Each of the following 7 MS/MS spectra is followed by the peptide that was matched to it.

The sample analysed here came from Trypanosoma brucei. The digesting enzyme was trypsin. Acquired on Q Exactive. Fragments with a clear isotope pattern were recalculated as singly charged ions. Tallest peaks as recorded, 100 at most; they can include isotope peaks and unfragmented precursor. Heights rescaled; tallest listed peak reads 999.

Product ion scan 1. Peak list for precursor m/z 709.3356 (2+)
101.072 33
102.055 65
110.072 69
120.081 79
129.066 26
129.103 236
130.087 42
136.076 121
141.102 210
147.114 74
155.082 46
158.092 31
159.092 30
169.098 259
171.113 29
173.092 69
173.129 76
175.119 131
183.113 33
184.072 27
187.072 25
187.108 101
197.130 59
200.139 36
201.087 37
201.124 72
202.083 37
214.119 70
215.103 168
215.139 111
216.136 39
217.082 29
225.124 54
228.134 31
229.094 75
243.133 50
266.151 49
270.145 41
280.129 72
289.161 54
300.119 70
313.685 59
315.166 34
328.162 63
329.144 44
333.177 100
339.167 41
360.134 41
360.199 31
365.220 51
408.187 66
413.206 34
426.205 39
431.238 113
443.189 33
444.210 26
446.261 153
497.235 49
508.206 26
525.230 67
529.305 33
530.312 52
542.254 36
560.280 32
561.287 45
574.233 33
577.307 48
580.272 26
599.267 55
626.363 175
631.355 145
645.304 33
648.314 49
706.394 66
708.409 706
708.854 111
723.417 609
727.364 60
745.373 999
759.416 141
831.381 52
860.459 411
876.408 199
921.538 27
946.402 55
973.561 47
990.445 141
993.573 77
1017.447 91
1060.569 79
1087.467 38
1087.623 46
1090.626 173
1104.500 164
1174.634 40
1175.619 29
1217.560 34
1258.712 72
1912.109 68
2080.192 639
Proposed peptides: {"VDVNNMPSDLGEK": "99%"}
Fragment assignments: 745.373 y7 | 129.103 y1-H2O | 876.408 y8 | 215.103 b2 | 1104.500 y10 | 446.261 y4 | 187.108 a2 | 333.177 y3 | 147.114 y1 | 300.119 int(PSD) | 525.230 b5-NH3 | 102.055 imm. E | 328.162 int(VNN) | 727.364 y7-H2O | 599.267 int(PSDLGE) | 648.314 y6 | 561.287 y5 | 329.144 int(DVN) | 130.087 y1-NH3 | 360.134 int(NNM) | 1087.467 y10-NH3 | 542.254 b5 | 413.206 int(PSDL) | 315.166 y3-H2O | 443.189 int(DVNN)

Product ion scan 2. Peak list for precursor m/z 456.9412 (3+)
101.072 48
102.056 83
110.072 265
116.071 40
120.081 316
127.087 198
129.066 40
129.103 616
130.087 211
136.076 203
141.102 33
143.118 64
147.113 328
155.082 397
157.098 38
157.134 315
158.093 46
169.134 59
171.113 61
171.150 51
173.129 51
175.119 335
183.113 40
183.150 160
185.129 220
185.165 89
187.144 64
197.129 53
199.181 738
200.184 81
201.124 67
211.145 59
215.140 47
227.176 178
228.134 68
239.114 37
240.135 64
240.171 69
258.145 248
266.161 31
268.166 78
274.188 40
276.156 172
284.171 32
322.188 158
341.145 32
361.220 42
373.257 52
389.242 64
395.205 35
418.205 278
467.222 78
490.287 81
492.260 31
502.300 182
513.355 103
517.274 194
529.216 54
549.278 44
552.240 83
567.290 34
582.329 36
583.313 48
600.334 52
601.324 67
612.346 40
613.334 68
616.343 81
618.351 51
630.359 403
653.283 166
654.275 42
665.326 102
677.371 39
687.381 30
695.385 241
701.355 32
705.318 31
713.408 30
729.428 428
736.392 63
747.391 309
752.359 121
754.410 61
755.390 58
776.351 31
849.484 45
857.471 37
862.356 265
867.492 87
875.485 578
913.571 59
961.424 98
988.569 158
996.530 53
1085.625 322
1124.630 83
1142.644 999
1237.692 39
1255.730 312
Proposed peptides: {"ILGPIKEQTIEK": "99%"}
Fragment assignments: 1142.644 y10 | 199.181 a2 | 129.103 y1-H2O | 875.485 y7 | 147.113 y1 | 1085.625 y9 | 1255.730 y11 | 747.391 y6 | 258.145 y2-H2O | 130.087 y1-NH3 | 227.176 b2 | 276.156 y2 | 988.569 y8 | 102.056 imm. E | 1124.630 y10-H2O | 200.184 a2 isotope | 490.287 y4 | 268.166 int(LGP) | 601.324 y5-NH3 | 389.242 y3 | 600.334 y5-H2O | 618.351 y5 | 101.072 imm. Q | 857.471 y7-H2O

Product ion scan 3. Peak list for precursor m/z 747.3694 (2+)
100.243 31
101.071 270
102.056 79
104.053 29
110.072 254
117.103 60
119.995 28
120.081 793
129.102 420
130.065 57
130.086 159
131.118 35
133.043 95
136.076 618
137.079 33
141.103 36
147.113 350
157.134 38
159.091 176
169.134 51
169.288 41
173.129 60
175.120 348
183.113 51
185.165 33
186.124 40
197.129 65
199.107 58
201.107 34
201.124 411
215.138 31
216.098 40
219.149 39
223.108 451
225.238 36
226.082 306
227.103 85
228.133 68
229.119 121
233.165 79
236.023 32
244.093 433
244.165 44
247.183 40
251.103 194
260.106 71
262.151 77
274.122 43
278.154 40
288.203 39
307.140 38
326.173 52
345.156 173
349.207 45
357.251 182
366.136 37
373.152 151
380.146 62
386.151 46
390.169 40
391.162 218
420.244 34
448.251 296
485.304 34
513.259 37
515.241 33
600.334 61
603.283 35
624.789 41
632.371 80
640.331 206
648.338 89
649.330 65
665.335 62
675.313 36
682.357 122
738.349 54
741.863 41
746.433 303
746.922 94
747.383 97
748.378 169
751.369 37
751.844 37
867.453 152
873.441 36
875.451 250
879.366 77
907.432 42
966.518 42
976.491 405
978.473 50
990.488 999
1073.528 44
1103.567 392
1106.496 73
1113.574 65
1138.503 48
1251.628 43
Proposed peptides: {"ENFIDENAISVSR": "90%"}
Fragment assignments: 990.488 y9 | 120.081 imm. F | 244.093 b2 | 1103.567 y10 | 175.120 y1 | 226.082 b2-H2O | 448.251 y4 | 875.451 y8 | 391.162 b3 | 373.152 b3-H2O | 632.371 y6 | 102.056 a1 | 262.151 y2 | 738.349 precursor-H2O²⁺ | 216.098 a2

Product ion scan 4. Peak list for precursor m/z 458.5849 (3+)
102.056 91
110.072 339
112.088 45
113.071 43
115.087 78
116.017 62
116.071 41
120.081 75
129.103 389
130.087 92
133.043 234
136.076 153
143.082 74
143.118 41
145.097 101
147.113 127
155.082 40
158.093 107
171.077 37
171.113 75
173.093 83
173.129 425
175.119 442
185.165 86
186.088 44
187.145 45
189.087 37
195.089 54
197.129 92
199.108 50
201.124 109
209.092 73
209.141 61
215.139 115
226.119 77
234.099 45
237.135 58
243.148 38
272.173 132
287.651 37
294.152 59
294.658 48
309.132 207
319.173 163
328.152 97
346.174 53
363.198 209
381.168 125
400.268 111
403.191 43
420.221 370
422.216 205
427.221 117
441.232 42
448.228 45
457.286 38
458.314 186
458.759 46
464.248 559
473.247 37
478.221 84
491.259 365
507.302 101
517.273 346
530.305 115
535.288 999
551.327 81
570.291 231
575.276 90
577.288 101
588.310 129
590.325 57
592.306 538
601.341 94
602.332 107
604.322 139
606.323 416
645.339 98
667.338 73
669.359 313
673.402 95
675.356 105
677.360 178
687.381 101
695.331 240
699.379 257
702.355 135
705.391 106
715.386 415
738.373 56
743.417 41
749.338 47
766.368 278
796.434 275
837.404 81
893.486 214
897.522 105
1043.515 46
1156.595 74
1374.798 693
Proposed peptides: {"NKPTEVLTATGSR": "99%"}
Fragment assignments: 592.306 y6 | 175.119 y1 | 420.221 y4 | 491.259 y5 | 669.359 b6 | 570.291 b5 | 319.173 y3 | 427.221 int(PTEV) | 158.093 y1-NH3 | 705.391 y7 | 687.381 y7-H2O | 328.152 int(PTE) | 102.056 imm. E | 575.276 y6-NH3 | 226.119 b2-NH3 | 112.088 imm. R-NH3 | 113.071 b2-H2O²⁺ | 403.191 y4-NH3 | 243.148 b2 | 473.247 y5-H2O | 287.651 y6-H2O²⁺

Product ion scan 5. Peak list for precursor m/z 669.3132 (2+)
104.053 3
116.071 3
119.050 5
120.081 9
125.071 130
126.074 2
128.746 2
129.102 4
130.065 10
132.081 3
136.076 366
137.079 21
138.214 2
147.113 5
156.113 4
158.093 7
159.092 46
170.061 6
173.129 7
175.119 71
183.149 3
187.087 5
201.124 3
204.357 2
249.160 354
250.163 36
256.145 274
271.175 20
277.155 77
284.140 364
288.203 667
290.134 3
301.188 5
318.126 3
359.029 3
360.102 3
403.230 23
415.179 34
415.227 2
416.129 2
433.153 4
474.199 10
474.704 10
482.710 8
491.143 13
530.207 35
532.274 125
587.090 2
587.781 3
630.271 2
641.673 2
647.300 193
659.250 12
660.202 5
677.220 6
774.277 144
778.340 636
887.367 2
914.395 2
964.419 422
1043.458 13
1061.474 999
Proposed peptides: {"YLPWMDEDIR": "99%"}
Fragment assignments: 1061.474 y8 | 288.203 y2 | 778.340 y6 | 964.419 y7 | 136.076 imm. Y | 284.140 int(PW) | 249.160 a2 | 256.145 int(PW-CO) | 647.300 y5 | 774.277 int(PWMDED) | 532.274 y4 | 277.155 b2 | 175.119 y1 | 159.092 imm. W | 250.163 a2 isotope | 530.207 int(PWMD) | 415.179 int(PWM) | 403.230 y3 | 137.079 imm. Y isotope | 271.175 y2-NH3 | 1043.458 y8-H2O | 491.143 int(MDED) | 659.250 int(PWMDE) | 474.704 y7-NH3²⁺ isotope | 474.199 y7-NH3²⁺ | 482.710 y7²⁺ | 158.093 y1-NH3 | 433.153 int(WMD) | 104.053 imm. M | 587.781 y9²⁺ | 290.134 int(WM-CO) | 360.102 int(DED) | 318.126 int(WM) | 630.271 y5-NH3

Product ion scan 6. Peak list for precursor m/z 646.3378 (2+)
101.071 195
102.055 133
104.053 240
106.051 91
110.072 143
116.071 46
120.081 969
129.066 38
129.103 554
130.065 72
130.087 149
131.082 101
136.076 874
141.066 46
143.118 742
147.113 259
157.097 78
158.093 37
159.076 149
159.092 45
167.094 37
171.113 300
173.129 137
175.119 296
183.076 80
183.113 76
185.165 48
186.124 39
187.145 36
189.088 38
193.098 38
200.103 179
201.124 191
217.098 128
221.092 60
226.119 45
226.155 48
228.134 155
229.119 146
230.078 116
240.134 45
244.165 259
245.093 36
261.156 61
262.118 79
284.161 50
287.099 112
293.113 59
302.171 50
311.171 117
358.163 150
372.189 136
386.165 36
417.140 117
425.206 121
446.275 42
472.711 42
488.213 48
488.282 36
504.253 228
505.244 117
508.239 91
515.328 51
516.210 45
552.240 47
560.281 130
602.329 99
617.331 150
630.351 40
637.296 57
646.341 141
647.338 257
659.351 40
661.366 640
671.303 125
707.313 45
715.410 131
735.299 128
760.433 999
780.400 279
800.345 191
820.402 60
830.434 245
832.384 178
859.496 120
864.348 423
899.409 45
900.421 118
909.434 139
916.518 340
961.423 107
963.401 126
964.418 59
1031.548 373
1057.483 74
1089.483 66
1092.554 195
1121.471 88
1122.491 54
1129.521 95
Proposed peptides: {"AQYVEADLVQR": "90%"}
Fragment assignments: 136.076 imm. Y | 175.119 y1 | 830.434 y7 | 101.071 imm. Q | 1092.554 y9 | 200.103 b2 | 102.055 imm. E | 183.076 b2-NH3 | 515.328 y4 | 630.351 y5 | 158.093 y1-NH3

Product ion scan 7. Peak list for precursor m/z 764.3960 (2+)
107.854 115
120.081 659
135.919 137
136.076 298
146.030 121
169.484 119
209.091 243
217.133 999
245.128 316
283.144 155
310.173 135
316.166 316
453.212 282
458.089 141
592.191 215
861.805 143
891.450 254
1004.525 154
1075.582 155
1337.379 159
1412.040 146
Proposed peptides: {"[Gln->pyro-Glu]-QPPFALASLYFYK": "90%"}
Fragment assignments: 120.081 imm. F | 316.166 int(PFA) | 136.076 imm. Y | 453.212 b4 | 891.450 y7 | 209.091 b2 | 1075.582 y9 | 310.173 y2